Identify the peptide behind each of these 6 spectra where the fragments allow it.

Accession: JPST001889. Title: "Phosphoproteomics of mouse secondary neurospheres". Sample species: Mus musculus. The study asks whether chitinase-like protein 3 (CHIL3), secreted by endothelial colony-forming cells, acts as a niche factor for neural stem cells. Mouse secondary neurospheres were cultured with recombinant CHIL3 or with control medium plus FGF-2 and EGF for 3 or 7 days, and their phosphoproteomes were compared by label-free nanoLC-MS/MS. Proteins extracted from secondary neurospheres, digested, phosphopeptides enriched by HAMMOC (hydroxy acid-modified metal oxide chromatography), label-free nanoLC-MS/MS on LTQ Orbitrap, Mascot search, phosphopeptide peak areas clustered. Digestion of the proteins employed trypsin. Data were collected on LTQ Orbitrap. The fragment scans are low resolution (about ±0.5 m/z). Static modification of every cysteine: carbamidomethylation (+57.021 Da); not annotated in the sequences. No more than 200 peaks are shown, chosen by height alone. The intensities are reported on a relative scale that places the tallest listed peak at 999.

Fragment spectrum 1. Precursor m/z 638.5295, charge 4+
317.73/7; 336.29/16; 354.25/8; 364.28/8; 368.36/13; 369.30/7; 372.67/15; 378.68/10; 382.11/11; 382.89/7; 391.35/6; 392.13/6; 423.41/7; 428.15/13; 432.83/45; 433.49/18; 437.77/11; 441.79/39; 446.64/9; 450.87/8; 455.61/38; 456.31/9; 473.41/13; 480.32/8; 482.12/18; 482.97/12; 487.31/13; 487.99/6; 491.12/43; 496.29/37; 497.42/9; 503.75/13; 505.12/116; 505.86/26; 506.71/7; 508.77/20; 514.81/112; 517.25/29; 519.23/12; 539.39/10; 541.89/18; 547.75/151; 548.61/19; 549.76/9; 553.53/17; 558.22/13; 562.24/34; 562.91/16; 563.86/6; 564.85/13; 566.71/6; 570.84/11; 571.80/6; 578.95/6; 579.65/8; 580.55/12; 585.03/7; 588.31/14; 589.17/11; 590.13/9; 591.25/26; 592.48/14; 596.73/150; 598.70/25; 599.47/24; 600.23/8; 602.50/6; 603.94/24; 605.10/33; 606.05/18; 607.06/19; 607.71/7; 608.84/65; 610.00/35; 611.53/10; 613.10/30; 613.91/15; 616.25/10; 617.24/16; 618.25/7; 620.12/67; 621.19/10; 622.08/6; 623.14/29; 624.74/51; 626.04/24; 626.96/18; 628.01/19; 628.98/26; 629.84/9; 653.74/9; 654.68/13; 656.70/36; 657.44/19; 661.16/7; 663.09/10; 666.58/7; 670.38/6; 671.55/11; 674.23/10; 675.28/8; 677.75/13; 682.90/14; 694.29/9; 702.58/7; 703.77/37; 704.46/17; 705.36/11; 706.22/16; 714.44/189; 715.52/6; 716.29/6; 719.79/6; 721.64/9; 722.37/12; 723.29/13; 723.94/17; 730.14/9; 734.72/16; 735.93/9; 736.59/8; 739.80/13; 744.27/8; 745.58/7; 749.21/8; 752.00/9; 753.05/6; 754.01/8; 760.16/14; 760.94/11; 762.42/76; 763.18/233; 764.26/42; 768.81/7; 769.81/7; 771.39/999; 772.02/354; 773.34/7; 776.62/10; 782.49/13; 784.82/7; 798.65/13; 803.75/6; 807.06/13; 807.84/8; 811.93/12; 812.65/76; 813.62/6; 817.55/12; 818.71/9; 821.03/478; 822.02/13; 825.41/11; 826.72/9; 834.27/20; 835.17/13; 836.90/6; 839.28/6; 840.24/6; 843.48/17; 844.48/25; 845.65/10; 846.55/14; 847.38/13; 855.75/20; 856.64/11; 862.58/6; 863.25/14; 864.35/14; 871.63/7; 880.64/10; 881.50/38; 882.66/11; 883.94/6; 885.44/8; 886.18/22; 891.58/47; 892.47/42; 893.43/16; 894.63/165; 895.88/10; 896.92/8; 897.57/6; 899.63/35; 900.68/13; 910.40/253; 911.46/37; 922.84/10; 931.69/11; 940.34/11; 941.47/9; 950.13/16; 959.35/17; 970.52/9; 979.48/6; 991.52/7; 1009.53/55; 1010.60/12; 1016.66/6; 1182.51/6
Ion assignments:
m/z 656.70: y11^2
m/z 714.44: y12^2 +D
m/z 771.39: y13^2 +N
m/z 514.81: y13^3
m/z 821.03: y14^2 +V
m/z 547.75: y14^3
m/z 894.63: y15^2 +F
m/z 596.73: y15^3
m/z 763.18: b7
m/z 910.40: b8 +F
m/z 1009.53: b9 +V
m/z 505.12: b9^2
m/z 562.24: b10^2 +N
m/z 891.58: b16-H3PO4^2
m/z 764.26: b7 iso1
m/z 911.46: b8 iso1
m/z 1010.60: b9 iso1
Call: KGGEFDEFVNDDT(ph)DDDLPVSKK isolated at M+1
Reliability: low
Lower-ranked matches: KGGEFDEFVNDDTDDDLPVS(ph)KK isolated at M+1 - low
The fragments leave the site open.
From protein: RNA polymerase-associated protein CTR9 homolog (Ctr9, Q62018) | Location: 913-934 | Precursor neutral mass: 2550.089 Da (M+1 peak)

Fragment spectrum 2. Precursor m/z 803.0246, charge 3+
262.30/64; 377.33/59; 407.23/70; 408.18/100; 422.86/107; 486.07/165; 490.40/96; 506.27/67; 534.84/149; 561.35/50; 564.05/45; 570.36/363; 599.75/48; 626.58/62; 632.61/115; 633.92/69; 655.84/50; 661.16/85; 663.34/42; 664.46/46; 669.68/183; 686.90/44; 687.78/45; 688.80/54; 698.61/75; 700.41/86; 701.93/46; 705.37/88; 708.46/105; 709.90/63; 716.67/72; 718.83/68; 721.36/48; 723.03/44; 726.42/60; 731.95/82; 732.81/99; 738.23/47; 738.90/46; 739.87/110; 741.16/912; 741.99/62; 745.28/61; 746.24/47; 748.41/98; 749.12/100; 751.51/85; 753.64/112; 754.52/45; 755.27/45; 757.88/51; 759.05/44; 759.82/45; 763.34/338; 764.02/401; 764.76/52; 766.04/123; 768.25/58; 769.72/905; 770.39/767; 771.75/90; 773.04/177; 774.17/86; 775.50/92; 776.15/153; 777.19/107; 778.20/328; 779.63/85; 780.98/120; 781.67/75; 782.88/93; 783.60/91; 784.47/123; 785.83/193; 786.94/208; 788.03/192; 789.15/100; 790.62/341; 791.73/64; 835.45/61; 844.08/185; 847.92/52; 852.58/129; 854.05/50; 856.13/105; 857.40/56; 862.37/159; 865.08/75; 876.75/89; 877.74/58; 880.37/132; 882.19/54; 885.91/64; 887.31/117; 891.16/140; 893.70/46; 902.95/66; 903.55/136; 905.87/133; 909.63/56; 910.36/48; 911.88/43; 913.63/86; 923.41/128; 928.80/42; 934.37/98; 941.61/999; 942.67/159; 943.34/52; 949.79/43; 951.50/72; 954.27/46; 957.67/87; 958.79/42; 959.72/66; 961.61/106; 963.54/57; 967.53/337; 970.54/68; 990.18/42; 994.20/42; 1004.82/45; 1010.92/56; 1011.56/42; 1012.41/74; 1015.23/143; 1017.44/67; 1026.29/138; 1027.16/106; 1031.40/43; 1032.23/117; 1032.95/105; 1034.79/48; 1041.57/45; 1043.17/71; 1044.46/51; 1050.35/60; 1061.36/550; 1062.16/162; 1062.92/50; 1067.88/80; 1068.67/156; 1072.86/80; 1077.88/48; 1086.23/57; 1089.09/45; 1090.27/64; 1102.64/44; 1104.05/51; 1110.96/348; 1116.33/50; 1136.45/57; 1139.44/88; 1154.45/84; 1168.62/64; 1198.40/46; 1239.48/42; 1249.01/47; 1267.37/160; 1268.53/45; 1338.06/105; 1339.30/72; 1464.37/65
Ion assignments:
m/z 534.84: y10^2
m/z 1139.44: y11 +A
m/z 570.36: y11^2
m/z 700.41: y13^2 +FL
m/z 887.31: y17^2
m/z 1026.29: y19^2 +YN
m/z 1267.37: b11
m/z 669.68: b12^2 +A
m/z 923.41: b17^2
m/z 1015.23: b19^2 +AL
m/z 1072.86: b20^2 +D
m/z 732.81: b14-H3PO4^2
m/z 844.08: y8 or y16^2
m/z 1154.45: b10 or y12-H3PO4
m/z 769.72: precursor-H3PO4^3
m/z 1268.53: b11 iso1
Call: ILEYNSDGDFLAGS(ph)PDAALDSR isolated at M+1
Reliability: high
Modifications: phosphorylation on S14 | Theoretical neutral mass: 2405.0424 Da | Bond coverage: 8 of 21 | From protein: Mex3 RNA binding family member A (Mex3a, G3UYU0) | Location: 295-316 | Precursor neutral mass: 2406.052 Da (M+1 peak)

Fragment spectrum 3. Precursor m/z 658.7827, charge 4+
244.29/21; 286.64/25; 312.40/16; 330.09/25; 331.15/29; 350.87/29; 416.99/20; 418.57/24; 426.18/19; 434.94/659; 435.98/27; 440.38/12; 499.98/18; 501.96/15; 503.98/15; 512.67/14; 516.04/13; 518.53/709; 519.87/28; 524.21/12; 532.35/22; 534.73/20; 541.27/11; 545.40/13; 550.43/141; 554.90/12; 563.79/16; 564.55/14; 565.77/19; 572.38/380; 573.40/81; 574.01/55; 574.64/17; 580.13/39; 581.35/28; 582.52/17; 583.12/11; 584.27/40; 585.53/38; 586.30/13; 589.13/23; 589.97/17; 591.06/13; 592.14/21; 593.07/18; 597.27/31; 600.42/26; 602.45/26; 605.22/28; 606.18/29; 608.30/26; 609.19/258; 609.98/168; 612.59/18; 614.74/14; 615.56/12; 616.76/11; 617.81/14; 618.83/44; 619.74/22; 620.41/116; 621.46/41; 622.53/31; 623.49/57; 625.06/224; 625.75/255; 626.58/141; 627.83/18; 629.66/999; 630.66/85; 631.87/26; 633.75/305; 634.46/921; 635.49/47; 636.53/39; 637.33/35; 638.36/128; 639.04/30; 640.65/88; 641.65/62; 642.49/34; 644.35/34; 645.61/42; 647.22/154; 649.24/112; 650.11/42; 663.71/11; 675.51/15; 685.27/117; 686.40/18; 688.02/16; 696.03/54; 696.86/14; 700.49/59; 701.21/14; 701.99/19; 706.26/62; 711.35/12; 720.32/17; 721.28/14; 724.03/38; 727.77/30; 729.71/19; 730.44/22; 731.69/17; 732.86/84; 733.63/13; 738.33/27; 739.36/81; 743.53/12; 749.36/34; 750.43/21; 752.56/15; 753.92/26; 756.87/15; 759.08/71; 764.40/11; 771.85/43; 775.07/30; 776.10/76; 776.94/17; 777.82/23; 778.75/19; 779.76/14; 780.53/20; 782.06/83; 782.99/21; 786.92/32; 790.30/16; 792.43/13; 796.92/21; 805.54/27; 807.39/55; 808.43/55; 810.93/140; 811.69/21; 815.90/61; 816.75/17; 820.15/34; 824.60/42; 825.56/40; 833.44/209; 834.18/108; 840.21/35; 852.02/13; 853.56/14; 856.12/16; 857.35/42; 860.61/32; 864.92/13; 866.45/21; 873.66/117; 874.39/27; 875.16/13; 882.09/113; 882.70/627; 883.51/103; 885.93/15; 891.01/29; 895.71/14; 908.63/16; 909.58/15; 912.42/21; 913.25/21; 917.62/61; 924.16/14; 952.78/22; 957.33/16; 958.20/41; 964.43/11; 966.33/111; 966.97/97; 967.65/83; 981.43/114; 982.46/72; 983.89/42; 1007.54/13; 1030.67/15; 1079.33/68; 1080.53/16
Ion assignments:
m/z 572.38: y5
m/z 700.49: y6 +K
m/z 434.94: y8^2 +PA
m/z 518.53: y14^3
m/z 1079.33: b10
m/z 550.43: b15^3
m/z 882.70: b16^2 +D
m/z 966.33: b18^2 +PA
m/z 609.19: b6-H2O
m/z 833.44: b16-H3PO4^2
m/z 917.62: b18-H3PO4^2
m/z 981.43: b10-H3PO4 or b19-H3PO4^2
m/z 634.46: precursor-H3PO4^4
m/z 573.40: y5 iso1
m/z 1080.53: b10 iso1
Call: GGS(ph)SEELHDSPRDNSDPAKPGNER isolated at M+1
Reliability: low
Lower-ranked matches: GGSS(ph)EELHDSPRDNSDPAKPGNER isolated at M+1 - very low
The fragments leave the site open.
Precursor neutral mass: 2631.102 Da (M+1 peak)

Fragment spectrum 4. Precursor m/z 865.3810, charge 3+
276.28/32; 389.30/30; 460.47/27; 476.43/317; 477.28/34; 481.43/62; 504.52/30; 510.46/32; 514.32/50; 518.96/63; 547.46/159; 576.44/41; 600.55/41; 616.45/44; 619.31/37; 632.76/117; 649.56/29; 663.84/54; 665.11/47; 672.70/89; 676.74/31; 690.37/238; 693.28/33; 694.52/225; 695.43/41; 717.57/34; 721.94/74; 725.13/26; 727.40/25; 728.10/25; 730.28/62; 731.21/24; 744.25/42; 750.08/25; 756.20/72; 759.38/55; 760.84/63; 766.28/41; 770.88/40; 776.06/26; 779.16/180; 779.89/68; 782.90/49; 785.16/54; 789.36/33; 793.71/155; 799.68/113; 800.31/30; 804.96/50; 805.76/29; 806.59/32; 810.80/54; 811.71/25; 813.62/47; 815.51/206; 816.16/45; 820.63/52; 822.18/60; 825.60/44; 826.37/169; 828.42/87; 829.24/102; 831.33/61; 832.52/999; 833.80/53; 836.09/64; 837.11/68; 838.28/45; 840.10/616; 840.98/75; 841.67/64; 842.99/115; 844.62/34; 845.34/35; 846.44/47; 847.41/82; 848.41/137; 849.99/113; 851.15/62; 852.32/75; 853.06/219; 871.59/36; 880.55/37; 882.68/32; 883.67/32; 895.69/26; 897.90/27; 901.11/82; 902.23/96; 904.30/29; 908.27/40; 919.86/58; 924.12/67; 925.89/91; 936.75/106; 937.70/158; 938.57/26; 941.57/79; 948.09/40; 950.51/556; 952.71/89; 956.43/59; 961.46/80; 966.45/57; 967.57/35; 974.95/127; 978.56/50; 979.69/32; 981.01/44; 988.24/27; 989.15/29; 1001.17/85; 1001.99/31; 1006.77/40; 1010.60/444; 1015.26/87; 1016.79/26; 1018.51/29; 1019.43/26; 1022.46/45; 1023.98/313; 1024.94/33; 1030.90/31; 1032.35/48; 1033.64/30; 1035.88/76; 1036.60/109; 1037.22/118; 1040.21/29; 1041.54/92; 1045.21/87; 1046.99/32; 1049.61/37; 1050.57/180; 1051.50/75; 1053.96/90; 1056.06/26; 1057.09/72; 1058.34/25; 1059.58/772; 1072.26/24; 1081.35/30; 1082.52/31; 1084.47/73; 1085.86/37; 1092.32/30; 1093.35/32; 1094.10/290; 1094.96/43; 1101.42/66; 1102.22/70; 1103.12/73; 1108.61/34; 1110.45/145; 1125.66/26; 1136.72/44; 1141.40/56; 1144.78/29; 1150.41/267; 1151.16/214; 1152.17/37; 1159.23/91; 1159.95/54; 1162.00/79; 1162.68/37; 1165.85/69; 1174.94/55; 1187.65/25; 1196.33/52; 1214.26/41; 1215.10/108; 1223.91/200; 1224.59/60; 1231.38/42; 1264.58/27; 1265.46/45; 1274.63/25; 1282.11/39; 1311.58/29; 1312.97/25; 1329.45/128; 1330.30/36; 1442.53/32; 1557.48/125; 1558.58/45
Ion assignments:
m/z 276.28: y2 +EK
m/z 389.30: y3 +I
m/z 476.43: y4 +S
m/z 547.46: y5 +A
m/z 694.52: y6 +F
m/z 880.55: y8 +GE
m/z 1329.45: y11 +DS(ph)S(ph)
m/z 829.24: y14^2 +VDL
m/z 481.43: b4
m/z 937.70: b9
m/z 1036.60: b10 +V
m/z 632.76: b12^2 +DL
m/z 690.37: b13^2 +D
m/z 950.51: b17^2
m/z 1023.98: b18^2 +F
m/z 1059.58: b19^2 +A
m/z 815.51: y15-H3PO4^2
m/z 725.13: b14-H3PO4^2
m/z 837.11: b16-H3PO4^2
m/z 974.95: b18-H3PO4^2
m/z 1015.26: b18-H2O^2
m/z 1010.60: b19-H3PO4^2
m/z 1050.57: b19-H2O^2
m/z 1053.96: b20-H3PO4^2
m/z 1094.10: b20-H2O^2
m/z 1215.10: b22-H2O^2
m/z 848.41: b15-H2O^2 or b8-H2O
m/z 832.52: precursor-H3PO4^3
m/z 477.28: y4 iso1
m/z 695.43: y6 iso1
m/z 938.57: b9 iso1
m/z 1330.30: y11 iso1
Call: NRPLPNSSAVDLDS(ph)S(ph)GEFASIEK isolated at M+1
Reliability: high
Modifications: phosphorylation on S14 and phosphorylation on S15 | Theoretical neutral mass: 2592.1146 Da | Bond coverage: 11 of 22 | From protein: Ras-responsive element-binding protein 1 (Rreb1, Q3UH06) | Location: 1166-1188 | Precursor neutral mass: 2593.121 Da (M+1 peak)

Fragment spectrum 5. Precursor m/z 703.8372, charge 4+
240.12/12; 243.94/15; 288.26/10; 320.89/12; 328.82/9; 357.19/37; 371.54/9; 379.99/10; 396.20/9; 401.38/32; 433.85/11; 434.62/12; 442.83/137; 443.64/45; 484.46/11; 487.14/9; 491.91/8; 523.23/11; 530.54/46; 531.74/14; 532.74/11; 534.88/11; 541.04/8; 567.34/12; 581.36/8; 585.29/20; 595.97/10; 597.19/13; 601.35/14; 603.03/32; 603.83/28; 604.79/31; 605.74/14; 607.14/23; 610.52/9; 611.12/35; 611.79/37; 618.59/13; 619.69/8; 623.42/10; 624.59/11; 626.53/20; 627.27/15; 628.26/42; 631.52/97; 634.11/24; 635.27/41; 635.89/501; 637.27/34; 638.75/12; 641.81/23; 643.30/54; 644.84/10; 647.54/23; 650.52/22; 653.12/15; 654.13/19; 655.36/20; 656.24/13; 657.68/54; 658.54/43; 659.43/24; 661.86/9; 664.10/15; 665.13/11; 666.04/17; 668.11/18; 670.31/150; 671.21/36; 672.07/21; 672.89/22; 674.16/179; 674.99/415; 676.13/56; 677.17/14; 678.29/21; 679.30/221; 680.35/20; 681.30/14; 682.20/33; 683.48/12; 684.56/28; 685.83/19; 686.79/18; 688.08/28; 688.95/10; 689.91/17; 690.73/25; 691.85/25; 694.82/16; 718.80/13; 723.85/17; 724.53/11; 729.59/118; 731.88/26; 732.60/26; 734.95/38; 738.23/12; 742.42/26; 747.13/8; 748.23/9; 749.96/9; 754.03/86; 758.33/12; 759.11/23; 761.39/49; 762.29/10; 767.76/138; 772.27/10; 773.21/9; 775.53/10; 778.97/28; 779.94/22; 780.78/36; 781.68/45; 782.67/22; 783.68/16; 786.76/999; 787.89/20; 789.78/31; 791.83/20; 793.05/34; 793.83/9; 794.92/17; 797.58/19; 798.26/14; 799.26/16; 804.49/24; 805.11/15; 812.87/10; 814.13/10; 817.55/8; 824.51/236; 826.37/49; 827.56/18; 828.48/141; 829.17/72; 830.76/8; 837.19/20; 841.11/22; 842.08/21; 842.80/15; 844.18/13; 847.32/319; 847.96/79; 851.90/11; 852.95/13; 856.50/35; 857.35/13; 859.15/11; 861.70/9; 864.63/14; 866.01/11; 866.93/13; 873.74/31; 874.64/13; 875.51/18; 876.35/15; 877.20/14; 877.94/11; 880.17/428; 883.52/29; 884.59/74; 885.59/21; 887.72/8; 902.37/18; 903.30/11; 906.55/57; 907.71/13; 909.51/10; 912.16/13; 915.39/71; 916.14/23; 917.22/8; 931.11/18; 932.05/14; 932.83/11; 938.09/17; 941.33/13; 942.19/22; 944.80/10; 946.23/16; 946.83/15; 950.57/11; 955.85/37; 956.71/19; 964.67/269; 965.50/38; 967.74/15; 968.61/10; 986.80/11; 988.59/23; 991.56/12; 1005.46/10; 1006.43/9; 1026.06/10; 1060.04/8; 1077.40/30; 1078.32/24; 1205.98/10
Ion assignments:
m/z 401.38: y3 +LLR
m/z 884.59: y7
m/z 442.83: y7^2
m/z 674.16: y17^3
m/z 729.59: y18^3 +S(ph)
m/z 767.76: y19^3 +N
m/z 786.76: y20^3 +G
m/z 824.51: y21^3 +L
m/z 964.67: b17^2
m/z 880.17: b23^3
m/z 754.03: y20-H3PO4^3
m/z 357.19: b4-H3PO4
m/z 847.32: b23-H3PO4^3 or y22-H2O^3
m/z 679.30: precursor-H3PO4^4
m/z 885.59: y7 iso1
Call: S(ph)SSLGNS(ph)PDRGPLRPFVPEQELLR isolated at M+1
Reliability: very low
Lower-ranked matches: SS(ph)SLGNS(ph)PDRGPLRPFVPEQELLR isolated at M+1 - very low; SSS(ph)LGNS(ph)PDRGPLRPFVPEQELLR isolated at M+1 - very low
The fragments leave the site open.
Precursor neutral mass: 2811.320 Da (M+1 peak)

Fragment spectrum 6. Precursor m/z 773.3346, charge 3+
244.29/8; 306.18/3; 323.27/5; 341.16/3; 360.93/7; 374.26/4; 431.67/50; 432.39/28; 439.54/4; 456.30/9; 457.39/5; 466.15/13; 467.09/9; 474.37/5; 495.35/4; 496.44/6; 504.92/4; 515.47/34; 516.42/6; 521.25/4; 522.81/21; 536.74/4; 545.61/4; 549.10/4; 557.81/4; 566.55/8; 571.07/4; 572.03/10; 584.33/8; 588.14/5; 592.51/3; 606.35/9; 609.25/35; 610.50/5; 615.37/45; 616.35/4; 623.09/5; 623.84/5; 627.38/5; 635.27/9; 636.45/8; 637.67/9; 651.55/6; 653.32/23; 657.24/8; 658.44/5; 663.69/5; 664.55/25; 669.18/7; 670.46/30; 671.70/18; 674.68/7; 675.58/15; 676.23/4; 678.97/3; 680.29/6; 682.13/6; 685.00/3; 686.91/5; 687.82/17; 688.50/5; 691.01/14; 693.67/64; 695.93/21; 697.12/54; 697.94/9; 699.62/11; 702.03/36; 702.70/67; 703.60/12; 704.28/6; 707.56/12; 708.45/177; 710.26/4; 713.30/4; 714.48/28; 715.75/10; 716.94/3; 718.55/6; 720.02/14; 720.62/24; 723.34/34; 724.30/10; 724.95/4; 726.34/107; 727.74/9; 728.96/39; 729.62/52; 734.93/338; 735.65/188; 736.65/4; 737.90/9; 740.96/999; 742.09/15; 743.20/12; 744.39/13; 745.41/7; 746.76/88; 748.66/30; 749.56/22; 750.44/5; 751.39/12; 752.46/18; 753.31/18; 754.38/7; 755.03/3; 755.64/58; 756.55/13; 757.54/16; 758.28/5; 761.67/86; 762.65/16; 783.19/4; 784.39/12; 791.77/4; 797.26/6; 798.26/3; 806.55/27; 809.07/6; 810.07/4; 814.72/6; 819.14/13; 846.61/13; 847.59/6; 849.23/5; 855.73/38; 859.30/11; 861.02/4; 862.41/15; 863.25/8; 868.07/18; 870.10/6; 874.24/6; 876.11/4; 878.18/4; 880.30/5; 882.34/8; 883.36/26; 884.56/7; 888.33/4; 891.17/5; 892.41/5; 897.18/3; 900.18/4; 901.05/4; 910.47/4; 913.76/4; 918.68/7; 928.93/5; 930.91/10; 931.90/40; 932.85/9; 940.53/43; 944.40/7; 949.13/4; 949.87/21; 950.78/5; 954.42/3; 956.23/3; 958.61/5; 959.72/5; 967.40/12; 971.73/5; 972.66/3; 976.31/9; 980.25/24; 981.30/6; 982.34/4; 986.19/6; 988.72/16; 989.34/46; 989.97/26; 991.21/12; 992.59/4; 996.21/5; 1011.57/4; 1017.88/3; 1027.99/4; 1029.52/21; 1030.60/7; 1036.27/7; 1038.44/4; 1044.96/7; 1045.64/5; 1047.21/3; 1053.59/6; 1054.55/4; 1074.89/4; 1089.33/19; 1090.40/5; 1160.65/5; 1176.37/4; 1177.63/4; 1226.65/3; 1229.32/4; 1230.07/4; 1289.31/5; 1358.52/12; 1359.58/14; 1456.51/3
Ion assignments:
m/z 609.25: y5
m/z 431.67: y7^2 +PR
m/z 515.47: y8^2 +S(ph)
m/z 615.37: y10^2 +SL
m/z 931.90: y15^2
m/z 522.81: y9-H3PO4^2
m/z 940.53: y16-H3PO4^2
m/z 653.32: b6-H3PO4
m/z 806.55: b14-H3PO4^2
m/z 723.34: a6
m/z 734.93: y18^3 or y13-H3PO4^2
m/z 740.96: precursor-H3PO4^3
Call: NPEDKS(ph)PQLSLS(ph)PRPTS(ph)PK
Reliability: fairly high
Lower-ranked matches: NPEDKS(ph)PQLSLS(ph)PRPT(ph)SPK - very low
The fragments leave the site open.
Modifications: phosphorylation on S6, phosphorylation on S12 and phosphorylation on S17 | Theoretical neutral mass: 2316.9794 Da | Bond coverage: 5 of 18 | From protein: Protein Wiz (Wiz, O88286) | Location: 1034-1052 | Precursor neutral mass: 2316.982 Da